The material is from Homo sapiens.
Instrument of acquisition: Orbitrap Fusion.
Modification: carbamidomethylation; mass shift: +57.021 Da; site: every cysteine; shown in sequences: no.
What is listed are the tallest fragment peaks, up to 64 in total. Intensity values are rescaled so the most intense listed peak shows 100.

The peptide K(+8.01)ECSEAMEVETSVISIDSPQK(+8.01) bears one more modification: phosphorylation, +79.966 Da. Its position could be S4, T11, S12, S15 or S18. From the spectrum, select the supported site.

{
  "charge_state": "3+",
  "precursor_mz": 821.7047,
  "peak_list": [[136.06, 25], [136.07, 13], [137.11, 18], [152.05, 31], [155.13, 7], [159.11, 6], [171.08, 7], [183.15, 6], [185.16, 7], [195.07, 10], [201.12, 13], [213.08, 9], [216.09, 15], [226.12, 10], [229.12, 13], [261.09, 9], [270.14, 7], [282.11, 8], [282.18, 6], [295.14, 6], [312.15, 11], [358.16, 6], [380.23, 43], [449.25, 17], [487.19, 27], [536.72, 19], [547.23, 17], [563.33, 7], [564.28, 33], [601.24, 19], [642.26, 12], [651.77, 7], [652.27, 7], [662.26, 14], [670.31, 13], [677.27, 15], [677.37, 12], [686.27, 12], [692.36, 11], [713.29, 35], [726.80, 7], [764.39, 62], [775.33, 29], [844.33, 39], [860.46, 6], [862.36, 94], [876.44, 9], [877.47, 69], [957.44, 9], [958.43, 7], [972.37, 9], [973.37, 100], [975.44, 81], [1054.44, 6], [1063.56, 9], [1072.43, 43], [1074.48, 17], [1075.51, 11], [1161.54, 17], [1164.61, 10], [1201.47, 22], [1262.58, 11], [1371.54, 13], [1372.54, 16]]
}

Take y4 at 547.23, y5 at 662.26 and y6 at 775.33: this evidence fits S18 and not S15. S18, not S12, is consistent with y6 at 775.33, y7 at 862.36 and y8 at 975.44. The observation of y6 at 775.33, y7 at 862.36 and y8 at 975.44 is consistent with S18 and inconsistent with T11. So it is S18: K(+8.01)ECSEAMEVETSVISIDS(+79.97)PQK(+8.01).

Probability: 0.99
Ions assigned:
- 137.11: y1-H2O
- 155.13: y1
- 201.12: int IS
- 226.12: int PQ
- 229.12: int EV
- 261.09: int ME
- 358.16: int EVE
- 380.23: y3
- 449.25: y4-H3PO4
- 487.19: b8++
- 536.72: b9++
- 547.23: y4
- 564.28: y5-H3PO4
- 601.24: b10++
- 642.26: b5
- 651.77: b11++
- 652.27: b11++ iso1
- 662.26: y5
- 677.37: y6-H3PO4
- 686.27: b12-H2O++
- 713.29: b6
- 764.39: y7-H3PO4
- 775.33: y6
- 844.33: b7
- 862.36: y7
- 877.47: y8-H3PO4
- 957.44: y8-H2O
- 958.43: y8-NH3
- 973.37: b8
- 975.44: y8
- 1054.44: b9-H2O
- 1063.56: y10-H3PO4
- 1072.43: b9
- 1161.54: y10
- 1164.61: y11-H3PO4
- 1201.47: b10
- 1262.58: y11
- 1371.54: b12-H2O
- 1372.54: b12-NH3